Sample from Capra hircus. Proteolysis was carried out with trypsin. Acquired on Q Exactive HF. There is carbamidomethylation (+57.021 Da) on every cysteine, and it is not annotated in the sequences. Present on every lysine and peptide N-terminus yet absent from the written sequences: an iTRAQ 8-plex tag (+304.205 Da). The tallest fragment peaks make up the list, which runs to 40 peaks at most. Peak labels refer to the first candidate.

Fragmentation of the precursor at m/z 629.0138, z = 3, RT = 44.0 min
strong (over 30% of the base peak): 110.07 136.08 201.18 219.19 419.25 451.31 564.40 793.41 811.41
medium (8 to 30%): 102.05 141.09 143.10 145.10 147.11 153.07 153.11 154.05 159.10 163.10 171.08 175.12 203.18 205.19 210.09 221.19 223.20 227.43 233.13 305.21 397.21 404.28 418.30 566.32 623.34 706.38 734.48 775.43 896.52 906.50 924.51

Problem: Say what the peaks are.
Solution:
- 451.31: y1
- 564.40: y2
- 419.25: b1
- 566.32: b2
- 623.34: b3
- 811.41: b5
- 924.51: b6
- 706.38: b4-H2O
- 793.41: b5-H2O
- 906.50: b6-H2O
- 136.08: imm Y
- 305.21: cleaved tag

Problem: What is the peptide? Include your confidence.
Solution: NFGTSLYSM(+15.99)IK
Match confidence: very high